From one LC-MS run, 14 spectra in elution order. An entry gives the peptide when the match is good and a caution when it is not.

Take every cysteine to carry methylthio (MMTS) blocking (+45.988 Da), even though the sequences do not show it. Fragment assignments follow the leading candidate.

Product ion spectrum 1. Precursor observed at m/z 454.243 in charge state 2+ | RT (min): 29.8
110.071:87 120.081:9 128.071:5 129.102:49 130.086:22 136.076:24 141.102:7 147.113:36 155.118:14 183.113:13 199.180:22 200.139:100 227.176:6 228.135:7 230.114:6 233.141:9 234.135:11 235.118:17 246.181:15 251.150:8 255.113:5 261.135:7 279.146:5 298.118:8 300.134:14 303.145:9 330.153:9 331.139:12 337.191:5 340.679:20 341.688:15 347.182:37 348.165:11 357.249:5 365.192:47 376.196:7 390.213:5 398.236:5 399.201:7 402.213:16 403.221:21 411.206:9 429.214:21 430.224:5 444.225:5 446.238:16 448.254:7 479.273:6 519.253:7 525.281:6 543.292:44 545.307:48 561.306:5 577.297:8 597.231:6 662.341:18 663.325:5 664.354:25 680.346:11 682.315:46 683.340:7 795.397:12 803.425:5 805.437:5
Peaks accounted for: y1 +K = 147.113; y3 +M[Oxidation]A = 365.192; y6 +AML = 680.346; y6^2 = 340.679; b2 +IN = 228.135; b5 +AML = 543.292; y1-H2O = 129.102; y1-NH3 = 130.086; y3-NH3 = 348.165; y6-NH3 = 663.325; b5-H2O = 525.281; a2 = 200.139
Peptide: INAMLM[Oxidation]AK (low, 40%); or INAM[Oxidation]LMAK (very low, 30%)

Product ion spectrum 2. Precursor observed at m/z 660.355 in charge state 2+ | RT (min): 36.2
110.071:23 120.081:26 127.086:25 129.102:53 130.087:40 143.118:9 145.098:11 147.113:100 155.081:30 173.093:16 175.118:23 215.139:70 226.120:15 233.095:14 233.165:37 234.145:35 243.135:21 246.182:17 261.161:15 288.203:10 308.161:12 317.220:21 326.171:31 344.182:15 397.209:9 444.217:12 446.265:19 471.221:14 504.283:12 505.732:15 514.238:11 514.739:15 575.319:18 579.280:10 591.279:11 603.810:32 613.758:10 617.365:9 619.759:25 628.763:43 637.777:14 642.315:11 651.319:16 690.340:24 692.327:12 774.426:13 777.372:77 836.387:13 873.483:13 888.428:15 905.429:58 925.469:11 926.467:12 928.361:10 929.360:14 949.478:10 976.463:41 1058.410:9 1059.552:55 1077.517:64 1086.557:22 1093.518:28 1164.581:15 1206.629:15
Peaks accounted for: y1 +K = 147.113; y2 +S = 234.145; y8 = 873.483; y10 +GE = 1059.552; y11 +F = 1206.629; y11^2 = 603.810; b2 +IF = 261.161; b10 = 1086.557; y1-H2O = 129.102; y1-NH3 = 130.087; a2 = 233.165; F immonium = 120.081
Peptide: IFGEVARPTDSK (fairly high, 90%)
Modified residues: none; Chemical formula: C58H94N16O19; Calculated mass: 1318.6881 Da; Share of listed intensity explained: 29%; Protein match: Small ribosomal subunit protein mS33 (Mrps33, Q0ZFS4)

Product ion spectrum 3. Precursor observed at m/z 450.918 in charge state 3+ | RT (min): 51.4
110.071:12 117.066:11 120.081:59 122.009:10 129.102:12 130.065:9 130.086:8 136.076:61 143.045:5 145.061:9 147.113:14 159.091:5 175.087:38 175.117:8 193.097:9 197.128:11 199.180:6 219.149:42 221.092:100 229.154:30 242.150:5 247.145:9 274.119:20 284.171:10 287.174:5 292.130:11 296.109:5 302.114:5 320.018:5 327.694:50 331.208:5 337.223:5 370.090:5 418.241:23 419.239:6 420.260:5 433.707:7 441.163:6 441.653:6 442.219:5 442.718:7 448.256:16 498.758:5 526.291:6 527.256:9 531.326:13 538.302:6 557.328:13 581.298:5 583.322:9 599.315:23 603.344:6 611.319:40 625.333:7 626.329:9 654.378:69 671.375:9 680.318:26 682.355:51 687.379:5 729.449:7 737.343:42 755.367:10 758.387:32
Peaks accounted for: y1 +K = 147.113; y2 +H = 284.171; y4 +EN = 527.256; y5 +V = 626.329; y6 +E = 755.367; y7^2 +Q = 442.219; y8^2 +L = 498.758; b2 +QL = 242.150; y1-H2O = 129.102; y1-NH3 = 130.086; y7-NH3^2 = 433.707; b3-H2O = 337.223; H immonium = 110.071
Peptide: QLLLQEVENHK (fairly high, 90%)
Modified residues: none; Chemical formula: C59H99N17O19; Calculated mass: 1349.7303 Da; Share of listed intensity explained: 10%; Protein match: Vesicle transport protein SEC20 (Bnip1, Q8VHI8)

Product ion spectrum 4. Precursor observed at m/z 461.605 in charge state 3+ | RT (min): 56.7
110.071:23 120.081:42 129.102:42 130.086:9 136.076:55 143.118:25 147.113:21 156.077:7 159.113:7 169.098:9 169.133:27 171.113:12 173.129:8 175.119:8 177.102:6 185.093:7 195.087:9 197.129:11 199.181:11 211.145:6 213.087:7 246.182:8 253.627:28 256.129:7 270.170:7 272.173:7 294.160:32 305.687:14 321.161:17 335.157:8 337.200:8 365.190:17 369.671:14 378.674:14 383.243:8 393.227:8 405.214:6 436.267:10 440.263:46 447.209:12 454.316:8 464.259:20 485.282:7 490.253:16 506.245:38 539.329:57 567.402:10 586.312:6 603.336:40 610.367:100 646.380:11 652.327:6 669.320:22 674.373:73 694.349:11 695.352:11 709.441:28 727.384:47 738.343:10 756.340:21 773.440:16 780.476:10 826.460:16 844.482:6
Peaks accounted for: y1 +K = 147.113; y2 +V = 246.182; y3 +H = 383.243; y4 +G = 440.263; y5 +V = 539.329; y5^2 = 270.170; y6 +A = 610.367; y6^2 = 305.687; y7 +V = 709.441; y8 +A = 780.476; b4 = 490.253; b5 +L = 603.336; b6 +A = 674.373; b7 +V = 773.440; b8 +A = 844.482; y1-H2O = 129.102; y1-NH3 = 130.086; b2-NH3 = 211.145; b5-NH3 = 586.312; b8-H2O = 826.460; a6 = 646.380; internal AV-CO = 143.118; internal AV = 171.113; internal GH = 195.087; internal VGHV = 393.227; internal LCLA = 447.209; H immonium = 110.071
Peptide: KVLCLAVAVGHVK (high, 99%)
Modified residues: only the fixed ones; Chemical formula: C62H111N17O14S2; Calculated mass: 1381.7938 Da; Share of listed intensity explained: 52%

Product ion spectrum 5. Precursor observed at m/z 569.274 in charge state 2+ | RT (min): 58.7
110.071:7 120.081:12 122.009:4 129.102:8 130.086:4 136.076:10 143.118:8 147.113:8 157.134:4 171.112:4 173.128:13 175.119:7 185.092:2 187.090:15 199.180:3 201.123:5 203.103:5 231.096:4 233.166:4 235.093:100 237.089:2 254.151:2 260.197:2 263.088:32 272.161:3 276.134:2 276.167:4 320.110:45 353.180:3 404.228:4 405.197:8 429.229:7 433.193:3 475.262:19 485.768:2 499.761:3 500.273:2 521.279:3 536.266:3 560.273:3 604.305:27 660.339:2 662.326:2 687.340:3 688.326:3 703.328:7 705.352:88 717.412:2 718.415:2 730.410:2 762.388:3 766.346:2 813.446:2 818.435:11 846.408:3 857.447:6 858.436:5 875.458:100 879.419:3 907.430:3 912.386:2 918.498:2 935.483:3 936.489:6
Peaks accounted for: y1 +R = 175.119; y2 +T = 276.167; y3 +Q = 404.228; y4 +A = 475.262; y5 +E = 604.305; y6 +T = 705.352; y6^2 = 353.180; y7 +L = 818.435; y8 +G = 875.458; b2 +CL = 263.088; b3 +G = 320.110; b4 +L = 433.193; y6-H2O = 687.340; y6-NH3 = 688.326; y8-H2O = 857.447; y8-NH3 = 858.436; y8-H2O^2 = 429.229; y9-H2O^2 = 485.768; a1 = 122.009; a2 = 235.093; a4 = 405.197; precursor-H2O^2 = 560.273; internal LG-CO = 143.118; internal LG = 171.112; internal TE-CO = 203.103; internal TE = 231.096; internal GLT-H2O = 254.151; internal GLT = 272.161
Peptide: CLGLTEAQTR (high, 99%)
Modified residues: only the fixed ones; Chemical formula: C45H80N14O16S2; Calculated mass: 1136.5318 Da; Share of listed intensity explained: 76%; Protein match: Carbamoyl-phosphate synthase [ammonia], mitochondrial (Cps1, P07756)

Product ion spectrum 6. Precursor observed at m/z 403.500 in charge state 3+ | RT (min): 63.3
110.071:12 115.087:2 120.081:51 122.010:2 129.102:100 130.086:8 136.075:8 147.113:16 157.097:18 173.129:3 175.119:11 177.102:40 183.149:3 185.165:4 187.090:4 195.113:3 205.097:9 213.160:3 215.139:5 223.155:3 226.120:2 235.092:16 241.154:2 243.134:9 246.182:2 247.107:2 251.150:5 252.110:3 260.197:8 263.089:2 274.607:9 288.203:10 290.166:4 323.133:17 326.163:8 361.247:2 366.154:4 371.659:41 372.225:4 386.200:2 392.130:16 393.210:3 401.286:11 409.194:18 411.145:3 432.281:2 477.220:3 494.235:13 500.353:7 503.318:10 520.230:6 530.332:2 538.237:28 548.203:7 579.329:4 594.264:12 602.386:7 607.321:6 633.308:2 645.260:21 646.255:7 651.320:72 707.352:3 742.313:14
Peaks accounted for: y1 +R = 175.119; y3 +CS = 411.145; y4 +H = 548.203; y4^2 = 274.607; y5 +P = 645.260; y5^2 = 323.133; y6 +P = 742.313; y6^2 = 371.659; b2 +GF = 205.097; a2 = 177.102; H immonium = 110.071; F immonium = 120.081
Peptide: GFCLPPHCSR (high, 99%)
Modified residues: only the fixed ones; Chemical formula: C50H77N15O12S4; Calculated mass: 1207.4759 Da; Share of listed intensity explained: 32%; Protein match: Creatine kinase B-type (Ckb, P07335)
Looks chimeric with: HIQDIVAATLK, 3+, precursor 403.57. Ions: y1 = 147.113; b2 = 251.150; y2 = 260.197; y3 = 361.247; y4 = 432.281; b4 = 494.235; y5 = 503.318; y6 = 602.386; b5 = 607.321

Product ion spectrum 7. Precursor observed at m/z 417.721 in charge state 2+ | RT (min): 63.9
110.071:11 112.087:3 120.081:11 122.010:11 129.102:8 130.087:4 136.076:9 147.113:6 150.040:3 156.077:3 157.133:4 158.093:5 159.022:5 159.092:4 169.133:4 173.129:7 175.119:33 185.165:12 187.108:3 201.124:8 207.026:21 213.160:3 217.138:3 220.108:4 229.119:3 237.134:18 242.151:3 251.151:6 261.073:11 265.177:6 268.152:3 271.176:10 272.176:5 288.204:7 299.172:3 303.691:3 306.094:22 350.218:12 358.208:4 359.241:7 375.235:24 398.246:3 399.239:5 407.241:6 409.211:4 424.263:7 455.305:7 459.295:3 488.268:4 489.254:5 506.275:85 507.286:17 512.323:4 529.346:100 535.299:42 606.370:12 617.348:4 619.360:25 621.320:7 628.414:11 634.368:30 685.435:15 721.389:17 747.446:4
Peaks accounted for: y1 +R = 175.119; y2 +L = 288.204; y3 +A = 359.241; y5 +LG = 529.346; y5^2 = 265.177; y6 +V = 628.414; y7 +G = 685.435; b2 +CG = 207.026; b3 +V = 306.094; y1-NH3 = 158.093; y2-NH3 = 271.176; y4-NH3 = 399.239; y5-NH3 = 512.323; a1 = 122.010; precursor-NH3^2 = 409.211; internal LGA = 242.151; R-NH3 immonium = 112.087
Peptide: CGVLGALR (high, 99%)
Modified residues: only the fixed ones; Chemical formula: C34H63N11O9S2; Calculated mass: 833.4252 Da; Share of listed intensity explained: 36%; Protein match: Protein THEM6 (Them6, Q5XIE1)
Looks chimeric with: VHIGQVIMSIR, 3+, precursor 418.25. Ions: b2 = 237.134; b3 = 350.218; y3 = 375.235; b4 = 407.241; y4 = 506.275; b5 = 535.299; y5 = 619.360; b6 = 634.368

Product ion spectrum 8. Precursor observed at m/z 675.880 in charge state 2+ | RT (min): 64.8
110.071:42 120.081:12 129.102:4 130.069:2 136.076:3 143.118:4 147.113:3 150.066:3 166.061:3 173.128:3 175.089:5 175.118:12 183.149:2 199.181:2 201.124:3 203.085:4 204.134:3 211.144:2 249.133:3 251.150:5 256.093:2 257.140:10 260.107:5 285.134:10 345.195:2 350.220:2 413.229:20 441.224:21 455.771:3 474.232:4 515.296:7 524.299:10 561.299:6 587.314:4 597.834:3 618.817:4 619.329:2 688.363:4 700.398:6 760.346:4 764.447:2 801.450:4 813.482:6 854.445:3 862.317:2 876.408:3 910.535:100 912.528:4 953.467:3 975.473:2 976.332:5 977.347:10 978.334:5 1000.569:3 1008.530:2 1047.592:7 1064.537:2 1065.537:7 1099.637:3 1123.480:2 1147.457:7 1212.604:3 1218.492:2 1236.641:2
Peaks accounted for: y1 +R = 175.118; y4 +SPD = 474.232; y5 +I = 587.314; y6 +I = 700.398; y7 +I = 813.482; y8 +P = 910.535; y8^2 = 455.771; y9 +H = 1047.592; y9^2 = 524.299; y10^2 +F = 597.834; b4 = 441.224; b7 +PII = 764.447; y9-H2O^2 = 515.296; a2 = 129.102; a4 = 413.229; internal IS-CO = 173.128; internal PI-CO = 183.149; internal IS = 201.124; internal PI = 211.144; internal FH-CO = 257.140; internal FH = 285.134; H immonium = 110.071; F immonium = 120.081
Peptide: GVFHPIIISPDR (high, 99%)
Modified residues: none; Chemical formula: C63H99N17O16; Calculated mass: 1349.7456 Da; Share of listed intensity explained: 67%; Protein match: Aldehyde oxidase 1 (Aox1, Q9Z0U5)

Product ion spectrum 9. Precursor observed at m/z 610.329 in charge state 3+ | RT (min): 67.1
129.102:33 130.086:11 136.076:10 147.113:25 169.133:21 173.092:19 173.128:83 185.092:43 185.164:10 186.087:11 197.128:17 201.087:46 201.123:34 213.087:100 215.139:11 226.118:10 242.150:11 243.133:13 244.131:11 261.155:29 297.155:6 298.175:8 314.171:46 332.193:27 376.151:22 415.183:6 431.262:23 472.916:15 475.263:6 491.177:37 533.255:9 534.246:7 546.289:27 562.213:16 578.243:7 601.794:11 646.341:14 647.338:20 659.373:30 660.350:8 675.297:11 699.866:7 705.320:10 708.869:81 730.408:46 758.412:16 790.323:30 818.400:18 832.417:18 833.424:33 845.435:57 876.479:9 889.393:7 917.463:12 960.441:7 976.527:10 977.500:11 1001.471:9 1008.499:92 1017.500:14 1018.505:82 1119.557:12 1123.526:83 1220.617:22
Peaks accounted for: y4 = 475.263; y6 +DD = 705.320; y7 +L = 818.400; y8 +V = 917.463; y9 +T = 1018.505; y10 +T = 1119.557; y11 +T = 1220.617; y12^2 +V = 660.350; y13^2 +P = 708.869; y14^2 +V = 758.412; b2 +AE = 201.087; b3 +I = 314.171; y9-NH3 = 1001.471; y11-H2O^2 = 601.794; y13-H2O^2 = 699.866; a2 = 173.092; internal PVT = 298.175
Peptide: AEIVPVTTTVLDDKGDR (high, 99%)
Modified residues: none; Chemical formula: C78H133N21O29; Calculated mass: 1827.9578 Da; Share of listed intensity explained: 26%
Looks chimeric with: SLGQWLQEEK, 2+, precursor 609.31. Ions: y1 = 147.113; b2 = 201.123; y4 = 533.255; y5 = 646.341; y6 = 832.417; y8 = 1017.500

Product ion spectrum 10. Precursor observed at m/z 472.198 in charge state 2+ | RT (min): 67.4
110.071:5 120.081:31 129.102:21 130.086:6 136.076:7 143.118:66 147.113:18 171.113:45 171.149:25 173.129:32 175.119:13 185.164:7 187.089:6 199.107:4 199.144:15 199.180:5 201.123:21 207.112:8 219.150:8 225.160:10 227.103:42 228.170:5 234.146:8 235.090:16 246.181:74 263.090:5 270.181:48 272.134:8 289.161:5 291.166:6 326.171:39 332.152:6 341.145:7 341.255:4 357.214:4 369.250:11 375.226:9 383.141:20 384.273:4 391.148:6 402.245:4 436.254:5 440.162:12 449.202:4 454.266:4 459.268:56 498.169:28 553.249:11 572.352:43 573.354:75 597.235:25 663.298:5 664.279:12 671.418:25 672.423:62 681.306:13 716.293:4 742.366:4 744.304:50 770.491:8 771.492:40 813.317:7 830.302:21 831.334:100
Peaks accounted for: y1 +K = 147.113; y3 +SG = 291.166; y4 +C = 440.162; y5 +L = 553.249; y6 +Q = 681.306; y7 +C = 830.302; b2 +LC = 263.090; b3 +Q = 391.148; y1-H2O = 129.102; y1-NH3 = 130.086; y6-H2O = 663.298; y6-NH3 = 664.279; y6-H2O^2 = 332.152; a2 = 235.090
Peptide: LCQLCSGK (fairly high, 90%)
Modified residues: only the fixed ones; Chemical formula: C36H66N10O11S4; Calculated mass: 942.3795 Da; Share of listed intensity explained: 12%
Looks chimeric with: GIVVLGINR, 2+, precursor 470.80. Ions: b2 = 171.113; y1 = 175.119; b3 = 270.181; y2 = 289.161; b4 = 369.250; y3 = 402.245; y4 = 459.268; y5 = 572.352; y6 = 671.418; y7 = 770.491

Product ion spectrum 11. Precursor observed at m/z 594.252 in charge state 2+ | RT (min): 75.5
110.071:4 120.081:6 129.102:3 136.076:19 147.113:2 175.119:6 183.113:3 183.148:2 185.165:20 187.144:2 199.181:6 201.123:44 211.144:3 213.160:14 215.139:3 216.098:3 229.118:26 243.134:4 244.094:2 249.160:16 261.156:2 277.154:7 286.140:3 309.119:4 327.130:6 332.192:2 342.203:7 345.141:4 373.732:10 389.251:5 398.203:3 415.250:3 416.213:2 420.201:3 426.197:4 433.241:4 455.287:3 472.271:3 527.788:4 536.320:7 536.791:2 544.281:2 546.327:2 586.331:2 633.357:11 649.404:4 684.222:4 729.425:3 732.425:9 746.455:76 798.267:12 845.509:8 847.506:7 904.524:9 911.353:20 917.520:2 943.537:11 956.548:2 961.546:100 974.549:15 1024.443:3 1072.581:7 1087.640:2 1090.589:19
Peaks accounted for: y1 +R = 175.119; y3 +NM = 420.201; y5 +CD = 684.222; y6 +N = 798.267; y7 +L = 911.353; y8 +L = 1024.443; b2 +YL = 277.154; a2 = 249.160; Y immonium = 136.076
Peptide: YLLNCDNMR (fairly high, 90%)
Modified residues: only the fixed ones; Chemical formula: C48H78N14O15S3; Calculated mass: 1186.4933 Da; Share of listed intensity explained: 15%; Protein match: Presequence protease, mitochondrial (Pitrm1, A0A0G2K6D5)
Looks chimeric with: VLELVSITANK, 2+, precursor 593.86. Ions: y1 = 147.113; b2 = 213.160; y2 = 261.156; y3 = 332.192; b3 = 342.203; y4 = 433.241; b4 = 455.287; y5 = 546.327; y6 = 633.357; y7 = 732.425; y8 = 845.509; y9 = 974.549; y10 = 1087.640

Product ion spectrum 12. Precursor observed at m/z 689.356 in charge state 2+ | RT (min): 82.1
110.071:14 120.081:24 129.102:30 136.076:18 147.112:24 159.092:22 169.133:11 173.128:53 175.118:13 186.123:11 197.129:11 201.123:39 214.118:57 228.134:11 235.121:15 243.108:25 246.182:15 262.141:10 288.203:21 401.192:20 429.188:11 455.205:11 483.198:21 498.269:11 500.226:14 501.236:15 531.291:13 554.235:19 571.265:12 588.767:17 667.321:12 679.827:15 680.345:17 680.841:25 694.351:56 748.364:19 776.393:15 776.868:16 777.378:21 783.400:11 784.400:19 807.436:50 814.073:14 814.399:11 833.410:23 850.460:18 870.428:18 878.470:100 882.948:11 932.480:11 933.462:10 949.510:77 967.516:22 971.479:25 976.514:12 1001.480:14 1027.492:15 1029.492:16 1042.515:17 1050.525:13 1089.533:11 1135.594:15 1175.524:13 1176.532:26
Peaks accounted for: y1 +R = 175.118; y2 +I = 288.203; y4 +QD = 531.291; y5 +Y = 694.351; y6 +I = 807.436; y7 +A = 878.470; y8 +A = 949.510; y9 +W = 1135.594; b3 +AGN = 243.108; b4 +W = 429.188; b5 +A = 500.226; b6 +A = 571.265; y8-NH3 = 932.480; b5-NH3 = 483.198; b6-NH3 = 554.235; b7-NH3 = 667.321; a4 = 401.192; precursor-H2O^2 = 680.345; precursor-NH3^2 = 680.841; Y immonium = 136.076; W immonium = 159.092
Peptide: AGNWAAIYQDIR (fairly high, 90%)
Modified residues: none; Chemical formula: C62H92N18O18; Calculated mass: 1376.6837 Da; Share of listed intensity explained: 42%; Protein match: Tyrosine-protein phosphatase non-receptor type 1 (Ptpn1, P20417)

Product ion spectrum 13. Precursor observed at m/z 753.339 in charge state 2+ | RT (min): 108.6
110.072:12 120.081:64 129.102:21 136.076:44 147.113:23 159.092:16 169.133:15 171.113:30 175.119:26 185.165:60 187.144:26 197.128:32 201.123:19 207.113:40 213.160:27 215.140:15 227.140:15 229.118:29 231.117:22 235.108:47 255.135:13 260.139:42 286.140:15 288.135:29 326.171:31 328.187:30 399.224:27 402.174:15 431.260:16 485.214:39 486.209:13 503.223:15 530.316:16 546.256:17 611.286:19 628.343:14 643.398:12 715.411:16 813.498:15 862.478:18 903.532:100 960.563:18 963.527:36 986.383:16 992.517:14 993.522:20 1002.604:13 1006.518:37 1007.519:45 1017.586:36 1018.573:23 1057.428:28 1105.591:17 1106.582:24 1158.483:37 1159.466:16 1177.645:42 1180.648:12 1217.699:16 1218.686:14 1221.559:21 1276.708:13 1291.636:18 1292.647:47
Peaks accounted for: y1 +K = 147.113; y8 = 986.383; y9 +A = 1057.428; y10 +T = 1158.483; b2 +SF = 235.108; y1-H2O = 129.102; a2 = 207.113; F immonium = 120.081
Peptide: SFLTAEDCFELGK (fairly high, 90%)
Modified residues: only the fixed ones; Chemical formula: C66H100N14O22S2; Calculated mass: 1504.6578 Da; Share of listed intensity explained: 17%; Protein match: Prolyl 4-hydroxylase subunit alpha-1 (P4ha1, P54001)

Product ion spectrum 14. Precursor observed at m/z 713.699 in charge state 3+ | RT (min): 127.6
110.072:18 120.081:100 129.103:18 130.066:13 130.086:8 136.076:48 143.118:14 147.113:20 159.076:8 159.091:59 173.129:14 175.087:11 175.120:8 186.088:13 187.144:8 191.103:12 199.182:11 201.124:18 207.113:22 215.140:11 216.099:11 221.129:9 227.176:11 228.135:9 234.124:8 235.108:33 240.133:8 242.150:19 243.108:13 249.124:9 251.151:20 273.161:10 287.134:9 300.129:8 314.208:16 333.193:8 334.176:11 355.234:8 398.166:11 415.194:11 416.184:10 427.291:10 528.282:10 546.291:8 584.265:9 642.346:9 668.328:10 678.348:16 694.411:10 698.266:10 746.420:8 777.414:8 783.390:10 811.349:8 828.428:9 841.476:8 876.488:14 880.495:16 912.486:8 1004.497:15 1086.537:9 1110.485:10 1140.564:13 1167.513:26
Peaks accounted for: y2 +TA = 191.103; y5 +IQN = 546.291; b2 +YA = 235.108; b3 +V = 334.176; b7 = 698.266; b8 +I = 811.349; b12 = 1110.485; y3-H2O = 287.134; y4-H2O = 415.194; y4-NH3 = 416.184; y5-H2O = 528.282; y6-NH3 = 642.346; y8-H2O = 841.476; a2 = 207.113; internal GSA = 216.099; internal AVG = 228.135; internal GGQ = 243.108; internal GGGQ = 300.129; internal ISL = 314.208; internal IIQ = 355.234; internal ISLI = 427.291; Y immonium = 136.076
Peptide: YAVGSACIGGGQGISLIIQNTA (fairly high, 90%)
Modified residues: only the fixed ones; Chemical formula: C91H151N25O30S2; Calculated mass: 2138.0500 Da; Share of listed intensity explained: 32%; Protein match: 3-ketoacyl-CoA thiolase, mitochondrial (Acaa2, P13437)

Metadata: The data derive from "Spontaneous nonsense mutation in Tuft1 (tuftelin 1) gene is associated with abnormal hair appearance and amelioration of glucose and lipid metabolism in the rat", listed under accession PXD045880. The sample was taken from Rattus norvegicus. Experimental condition: strain: BXH6 recombinant inbred; material: liver; genotype: wild type. Enzyme used for proteolysis: trypsin. Instrument: Orbitrap Exploris 480; fragmentation: HCD.